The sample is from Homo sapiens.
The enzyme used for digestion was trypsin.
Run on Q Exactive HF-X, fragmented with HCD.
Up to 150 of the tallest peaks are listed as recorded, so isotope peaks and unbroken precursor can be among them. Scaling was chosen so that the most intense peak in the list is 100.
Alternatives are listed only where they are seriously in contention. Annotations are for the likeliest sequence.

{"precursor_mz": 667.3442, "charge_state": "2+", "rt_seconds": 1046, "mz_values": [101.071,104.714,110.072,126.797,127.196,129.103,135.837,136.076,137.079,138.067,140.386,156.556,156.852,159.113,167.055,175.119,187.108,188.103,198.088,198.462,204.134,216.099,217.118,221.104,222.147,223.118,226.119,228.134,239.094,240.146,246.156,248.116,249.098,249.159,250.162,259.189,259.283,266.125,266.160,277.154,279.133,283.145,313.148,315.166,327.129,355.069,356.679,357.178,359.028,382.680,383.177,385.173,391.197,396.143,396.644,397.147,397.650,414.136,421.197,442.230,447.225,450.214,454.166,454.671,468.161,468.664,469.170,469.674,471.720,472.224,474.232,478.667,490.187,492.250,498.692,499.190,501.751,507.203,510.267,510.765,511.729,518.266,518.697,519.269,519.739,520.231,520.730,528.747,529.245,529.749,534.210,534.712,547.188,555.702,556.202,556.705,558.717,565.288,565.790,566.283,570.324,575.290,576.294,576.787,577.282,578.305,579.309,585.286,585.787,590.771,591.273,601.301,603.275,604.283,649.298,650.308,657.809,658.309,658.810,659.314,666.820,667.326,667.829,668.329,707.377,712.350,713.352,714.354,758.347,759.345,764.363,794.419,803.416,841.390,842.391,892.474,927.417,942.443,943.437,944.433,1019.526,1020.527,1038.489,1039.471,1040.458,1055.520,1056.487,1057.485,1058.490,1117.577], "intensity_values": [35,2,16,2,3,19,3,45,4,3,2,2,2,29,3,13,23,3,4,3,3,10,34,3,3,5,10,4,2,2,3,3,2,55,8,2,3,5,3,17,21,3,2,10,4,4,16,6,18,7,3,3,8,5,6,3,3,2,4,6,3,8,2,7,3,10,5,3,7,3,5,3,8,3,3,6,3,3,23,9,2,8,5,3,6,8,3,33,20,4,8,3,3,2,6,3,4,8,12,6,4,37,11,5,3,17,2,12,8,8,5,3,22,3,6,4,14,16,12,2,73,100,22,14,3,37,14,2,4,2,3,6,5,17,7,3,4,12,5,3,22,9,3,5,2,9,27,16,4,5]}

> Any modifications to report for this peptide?
The answer is no.

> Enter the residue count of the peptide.
The peptide is 12 residues long.

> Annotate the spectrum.
217.118  y2 +PT
442.230  y4 +PQ
570.324  y5 +K
707.377  y6 +H
794.419  y7 +S
1019.526  y9 +PQ
510.267  y9 2+
187.108  b2 +SV
315.166  b3 +Q
764.363  b7
1117.577  b10 +KPQ
501.751  y9-NH3 2+
565.288  y10-H2O 2+
159.113  a2
313.148  int(PQS)
578.305  int(PQSHK)
101.071  immonium Q
110.072  immonium H
510.765  y9 2+ isotope
579.309  int(PQSHK) isotope
1020.527  y9 isotope

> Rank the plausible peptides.
SVQPQSHKPQPT
Est. probability: 99%

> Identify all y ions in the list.
y2, y4, y5, y6, y7 and y9.

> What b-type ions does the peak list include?
b2, b3, b7 and b10.

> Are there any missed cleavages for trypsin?
Zero.

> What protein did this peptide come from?
La-related protein 1 (LARP1, Q6PKG0), residues 186 to 197.